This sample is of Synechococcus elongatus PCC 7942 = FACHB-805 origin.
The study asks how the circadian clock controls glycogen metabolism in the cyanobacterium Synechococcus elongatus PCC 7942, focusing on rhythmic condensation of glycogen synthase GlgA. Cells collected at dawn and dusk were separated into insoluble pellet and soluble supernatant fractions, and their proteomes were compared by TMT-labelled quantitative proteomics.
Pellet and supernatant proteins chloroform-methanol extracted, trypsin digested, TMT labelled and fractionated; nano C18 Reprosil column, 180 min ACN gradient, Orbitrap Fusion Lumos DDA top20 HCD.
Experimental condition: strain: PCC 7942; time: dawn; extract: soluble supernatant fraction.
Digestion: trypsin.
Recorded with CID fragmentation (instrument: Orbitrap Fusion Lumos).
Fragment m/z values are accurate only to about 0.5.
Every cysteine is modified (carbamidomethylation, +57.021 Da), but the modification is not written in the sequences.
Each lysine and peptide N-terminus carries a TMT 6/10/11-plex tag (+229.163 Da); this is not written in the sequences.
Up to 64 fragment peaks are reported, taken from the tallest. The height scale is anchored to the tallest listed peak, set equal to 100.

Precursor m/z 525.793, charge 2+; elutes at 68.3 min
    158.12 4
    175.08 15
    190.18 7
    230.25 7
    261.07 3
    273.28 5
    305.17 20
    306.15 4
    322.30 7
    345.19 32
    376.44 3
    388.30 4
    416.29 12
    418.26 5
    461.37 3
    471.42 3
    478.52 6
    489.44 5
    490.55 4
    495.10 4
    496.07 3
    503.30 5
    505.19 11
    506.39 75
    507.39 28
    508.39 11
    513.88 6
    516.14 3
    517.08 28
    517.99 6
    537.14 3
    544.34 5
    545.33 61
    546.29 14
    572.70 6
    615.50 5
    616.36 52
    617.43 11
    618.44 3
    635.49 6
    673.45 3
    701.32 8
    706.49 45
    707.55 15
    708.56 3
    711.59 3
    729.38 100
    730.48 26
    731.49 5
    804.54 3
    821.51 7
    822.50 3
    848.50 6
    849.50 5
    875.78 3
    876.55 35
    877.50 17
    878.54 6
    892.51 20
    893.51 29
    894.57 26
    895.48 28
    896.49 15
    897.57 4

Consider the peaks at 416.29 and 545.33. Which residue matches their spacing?
Observed 129.04, residue mass 129.04, matched to glutamate (E).

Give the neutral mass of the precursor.
First m/z − 1.00728, then × 2: 1049.571 Da.

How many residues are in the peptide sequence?
It has 7 residues.

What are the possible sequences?
DAEALFR
Estimated probability: 0.99

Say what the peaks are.
158.12 [y_1-NH3] | 175.08 [y_1] | 305.17 [y_2-NH3] | 322.30 [y_2] | 345.19 [b_1] | 388.30 [a_2] | 416.29 [b_2] | 418.26 [y_3-NH3] | 506.39 [y_4] | 507.39 [y_4 M+1] | 517.08 [parent-H2O++] | 545.33 [b_3] | 546.29 [b_3 M+1] | 616.36 [b_4] | 635.49 [y_5] | 706.49 [y_6] | 707.55 [y_6 M+1] | 729.38 [b_5] | 730.48 [b_5 M+1] | 848.50 [a_6] | 876.55 [b_6] | 877.50 [b_6 M+1]